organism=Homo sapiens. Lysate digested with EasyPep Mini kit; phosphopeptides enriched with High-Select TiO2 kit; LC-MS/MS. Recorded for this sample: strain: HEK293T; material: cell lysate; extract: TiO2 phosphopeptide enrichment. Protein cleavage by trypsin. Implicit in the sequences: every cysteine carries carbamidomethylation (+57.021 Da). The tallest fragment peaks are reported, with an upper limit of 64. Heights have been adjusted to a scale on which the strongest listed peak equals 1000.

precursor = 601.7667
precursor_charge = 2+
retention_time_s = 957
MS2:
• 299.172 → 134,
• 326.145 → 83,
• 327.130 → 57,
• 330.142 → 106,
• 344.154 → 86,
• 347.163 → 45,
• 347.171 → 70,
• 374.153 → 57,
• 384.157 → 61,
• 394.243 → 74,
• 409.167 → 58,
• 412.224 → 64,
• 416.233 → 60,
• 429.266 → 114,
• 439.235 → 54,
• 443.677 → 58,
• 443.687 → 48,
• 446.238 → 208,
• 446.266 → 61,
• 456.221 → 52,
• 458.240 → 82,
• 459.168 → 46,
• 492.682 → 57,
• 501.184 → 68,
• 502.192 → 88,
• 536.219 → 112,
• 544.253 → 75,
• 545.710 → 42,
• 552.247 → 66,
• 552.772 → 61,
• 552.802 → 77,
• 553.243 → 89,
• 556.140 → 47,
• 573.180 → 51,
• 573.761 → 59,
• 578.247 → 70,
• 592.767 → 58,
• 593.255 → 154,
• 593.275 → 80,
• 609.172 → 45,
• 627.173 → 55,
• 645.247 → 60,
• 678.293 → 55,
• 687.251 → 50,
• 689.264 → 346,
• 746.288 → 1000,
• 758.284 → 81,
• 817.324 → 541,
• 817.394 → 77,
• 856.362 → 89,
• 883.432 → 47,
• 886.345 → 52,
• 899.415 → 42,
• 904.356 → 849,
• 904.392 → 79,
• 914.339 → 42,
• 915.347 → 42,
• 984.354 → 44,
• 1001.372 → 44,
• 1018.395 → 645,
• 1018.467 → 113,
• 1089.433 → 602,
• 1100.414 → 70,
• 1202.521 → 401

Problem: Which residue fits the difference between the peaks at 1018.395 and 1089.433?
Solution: The gap comes to 71.038. The residue that fits is alanine (A), residue mass 71.037.

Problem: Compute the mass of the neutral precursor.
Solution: 1201.519 Da, which is the difference m/z − 1.00728 multiplied by 2.

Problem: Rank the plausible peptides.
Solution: IANSAGY[Phospho]VGDR
Estimated confidence: confident, 99%

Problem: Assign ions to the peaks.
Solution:
347.171 y3
446.238 y4
689.264 y5
746.288 y6
817.324 y7
409.167 y7++
904.356 y8
1018.395 y9
1089.433 y10
299.172 b3
856.362 b8
330.142 y3-NH3
886.345 y8-H2O
443.677 y8-H2O++
1001.372 y9-NH3
501.184 y9-NH3++
536.219 y10-H2O++
439.235 b5-H2O
552.772 precursor-H3PO4++
592.767 precursor-H2O++
593.255 precursor-NH3++
1202.521 precursor
593.275 precursor-H2O++ iso1

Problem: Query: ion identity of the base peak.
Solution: m/z 746.288 is due to y6, that is, the last 6 residues (GYVGDR), charge 1+.

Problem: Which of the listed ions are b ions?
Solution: b3 and b8.